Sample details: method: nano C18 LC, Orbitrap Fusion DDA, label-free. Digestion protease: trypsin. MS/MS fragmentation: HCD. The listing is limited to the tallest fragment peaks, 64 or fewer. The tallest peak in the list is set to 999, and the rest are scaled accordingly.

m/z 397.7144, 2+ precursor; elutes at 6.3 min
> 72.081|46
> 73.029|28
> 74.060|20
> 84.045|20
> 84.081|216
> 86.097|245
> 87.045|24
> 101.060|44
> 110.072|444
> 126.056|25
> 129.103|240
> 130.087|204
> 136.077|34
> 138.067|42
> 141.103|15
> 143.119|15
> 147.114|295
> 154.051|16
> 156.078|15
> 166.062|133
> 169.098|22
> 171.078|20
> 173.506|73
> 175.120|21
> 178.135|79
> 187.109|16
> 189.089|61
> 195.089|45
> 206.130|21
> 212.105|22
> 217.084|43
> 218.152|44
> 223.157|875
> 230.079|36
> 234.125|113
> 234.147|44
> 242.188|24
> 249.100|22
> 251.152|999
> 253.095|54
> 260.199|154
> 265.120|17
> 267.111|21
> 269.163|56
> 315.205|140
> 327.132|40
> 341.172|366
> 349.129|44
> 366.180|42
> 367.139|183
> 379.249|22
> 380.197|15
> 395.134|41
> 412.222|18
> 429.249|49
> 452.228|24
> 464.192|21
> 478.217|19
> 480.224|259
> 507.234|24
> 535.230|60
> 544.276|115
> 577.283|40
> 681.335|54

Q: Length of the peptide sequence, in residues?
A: 7 amino acid residues.

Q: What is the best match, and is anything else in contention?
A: LHDNPAK, 0.99

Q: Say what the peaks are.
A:
84.08 K-NH3 immonium
86.10 L/I immonium
110.07 H immonium
129.10 y1-H2O
130.09 y1-NH3
141.10 internal-PA-CO
147.11 y1
169.10 internal-PA
212.11 internal-NP
218.15 y2
223.16 a2
230.08 internal-DN
251.15 b2
253.10 internal-HD
315.21 y3
327.13 internal-DNP
341.17 y6++
366.18 b3
367.14 internal-HDN
412.22 y4-NH3
429.25 y4
452.23 a4
464.19 internal-HDNP
480.22 b4
544.28 y5
577.28 b5
681.34 y6